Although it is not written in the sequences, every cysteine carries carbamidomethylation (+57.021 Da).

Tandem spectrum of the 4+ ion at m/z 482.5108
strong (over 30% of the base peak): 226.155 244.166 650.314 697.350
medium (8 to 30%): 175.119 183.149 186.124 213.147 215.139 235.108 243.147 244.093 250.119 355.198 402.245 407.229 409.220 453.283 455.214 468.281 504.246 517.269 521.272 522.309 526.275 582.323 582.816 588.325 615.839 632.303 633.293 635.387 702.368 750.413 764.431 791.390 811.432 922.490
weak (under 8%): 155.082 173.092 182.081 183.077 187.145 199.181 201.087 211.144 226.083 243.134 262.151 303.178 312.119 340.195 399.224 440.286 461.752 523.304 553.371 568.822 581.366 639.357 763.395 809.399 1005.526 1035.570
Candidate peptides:
- GGKPIEDPKELLENYPK, confident
Modified residues: none
Molecular formula: C87H139N21O28
Calculated monoisotopic mass: 1926.0098 Da
Error: +2.2 ppm
Bonds covered: 12 of 16
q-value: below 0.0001
Residues the ladder does not order: G1-K3, P8-K9, P16-K17
Fragment matches: 183.149 (internal PI-CO), 186.124 (internal GK), 211.144 (internal PI), 215.139 (internal IE-CO), 226.083 (internal EN-H2O), 226.155 (y2-H2O), 243.134 (internal IE), 243.147 (b3), 244.093 (internal EN), 244.166 (y2), 340.195 (b4), 355.198 (internal PKE), 407.229 (y3), 453.283 (b5), 455.214 (internal PIED), 461.752 (b9++), 468.281 (internal KPIE), 504.246 (y4-NH3), 517.269 (b10-H2O++), 521.272 (y4), 526.275 (b10++), 581.366 (internal PKELL), 582.323 (b6), 582.816 (b11++), 615.839 (y10++), 632.303 (y5-H2O), 633.293 (y5-NH3), 639.357 (b12++), 650.314 (y5), 697.350 (b7), 763.395 (y6), 922.490 (b9), 1005.526 (y8)

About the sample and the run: The sample material stems from Entamoeba histolytica HM-1:IMSS. Sample details: strain: HM-1:IMSS; material: trophozoites; genotype: HA-EhRacM overexpression; treatment: DSP crosslinking; medium: BIS medium; extract: anti-HA co-immunoprecipitation eluate. Proteins were proteolysed with trypsin. The spectra were recorded on Orbitrap Fusion Lumos.